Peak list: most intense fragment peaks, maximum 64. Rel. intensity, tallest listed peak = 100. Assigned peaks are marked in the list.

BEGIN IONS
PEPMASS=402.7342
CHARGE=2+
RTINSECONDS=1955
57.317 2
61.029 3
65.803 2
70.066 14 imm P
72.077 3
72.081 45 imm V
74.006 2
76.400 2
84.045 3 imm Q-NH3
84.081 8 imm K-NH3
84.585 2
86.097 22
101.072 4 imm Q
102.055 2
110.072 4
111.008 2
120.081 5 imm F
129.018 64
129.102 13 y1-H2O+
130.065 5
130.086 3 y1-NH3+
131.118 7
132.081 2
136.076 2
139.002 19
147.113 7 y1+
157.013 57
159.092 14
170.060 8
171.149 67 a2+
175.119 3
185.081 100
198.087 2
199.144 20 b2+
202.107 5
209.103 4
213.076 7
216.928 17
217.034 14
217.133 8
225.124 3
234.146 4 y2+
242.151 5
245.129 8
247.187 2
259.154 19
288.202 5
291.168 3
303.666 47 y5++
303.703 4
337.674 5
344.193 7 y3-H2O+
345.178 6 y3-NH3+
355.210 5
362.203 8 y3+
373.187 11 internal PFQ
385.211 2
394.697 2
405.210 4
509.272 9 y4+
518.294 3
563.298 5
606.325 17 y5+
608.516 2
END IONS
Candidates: {"VVPFQSK": "98%"}
Chemical formula: C38H61N9O10
Calculated mass: 803.4541 Da
Mass error: -0.4 ppm
Share of listed intensity explained: 39%
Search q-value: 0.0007
From protein: Guanine nucleotide-binding protein-like 3 (Gnl3, Q8CI11)
Protein positions: 221-227
Precursor neutral mass: 803.454 Da
Residues the ladder does not order: none

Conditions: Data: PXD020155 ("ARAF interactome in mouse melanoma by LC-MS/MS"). Species: Mus musculus. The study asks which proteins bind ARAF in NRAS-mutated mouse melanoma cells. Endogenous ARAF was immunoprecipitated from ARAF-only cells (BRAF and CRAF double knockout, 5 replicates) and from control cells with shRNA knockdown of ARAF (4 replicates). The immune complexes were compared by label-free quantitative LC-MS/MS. The sample: strain: NRAS-mutated mouse melanoma cells; material: cultured melanoma cells; medium: HAM F-12 with 10% fetal bovine serum; extract: anti-ARAF immunoprecipitation, on-bead tryptic digest. Peptides were generated by digestion with trypsin. MS instrument: Q Exactive HF-X | fragmentation: HCD.